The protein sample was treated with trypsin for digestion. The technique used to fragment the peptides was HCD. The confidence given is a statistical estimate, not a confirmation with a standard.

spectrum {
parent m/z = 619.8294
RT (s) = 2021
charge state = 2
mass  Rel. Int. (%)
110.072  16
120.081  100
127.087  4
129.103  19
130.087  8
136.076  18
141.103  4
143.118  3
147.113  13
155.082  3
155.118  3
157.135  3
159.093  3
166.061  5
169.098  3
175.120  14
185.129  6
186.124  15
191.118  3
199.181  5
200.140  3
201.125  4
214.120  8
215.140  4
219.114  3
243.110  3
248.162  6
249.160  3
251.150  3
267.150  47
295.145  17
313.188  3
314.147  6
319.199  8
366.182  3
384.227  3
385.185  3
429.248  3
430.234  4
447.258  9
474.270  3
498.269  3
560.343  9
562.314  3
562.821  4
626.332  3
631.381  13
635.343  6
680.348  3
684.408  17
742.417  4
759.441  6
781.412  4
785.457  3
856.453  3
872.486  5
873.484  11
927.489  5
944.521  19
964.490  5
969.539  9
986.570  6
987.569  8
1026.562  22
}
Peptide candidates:
  FFANQALQATK - very strong, 99%
Mods: none | Monoisotopic mass: 1237.6455 Da | Share of listed intensity explained: 60% | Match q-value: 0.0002 | Residues whose order the peaks leave open: none
Labelled peaks: imm. F (120.08) | y1-H2O (129.10) | y1-NH3 (130.09) | y1 (147.11) | internal AL-CO (157.14) | internal AL (185.13) | internal FA-CO (191.12) | internal FA (219.11) | internal NQ (243.11) | y2 (248.16) | a2 (267.15) | b2 (295.15) | internal QAL (313.19) | internal ANQ (314.15) | y3 (319.20) | b3 (366.18) | internal ALQA (384.23) | internal ANQA (385.19) | y4-H2O (429.25) | y4-NH3 (430.23) | y4 (447.26) | y5 (560.34) | y6 (631.38) | y7-NH3 (742.42) | y7 (759.44) | y8-NH3 (856.45) | y8 (873.48) | y9-NH3 (927.49) | y9 (944.52)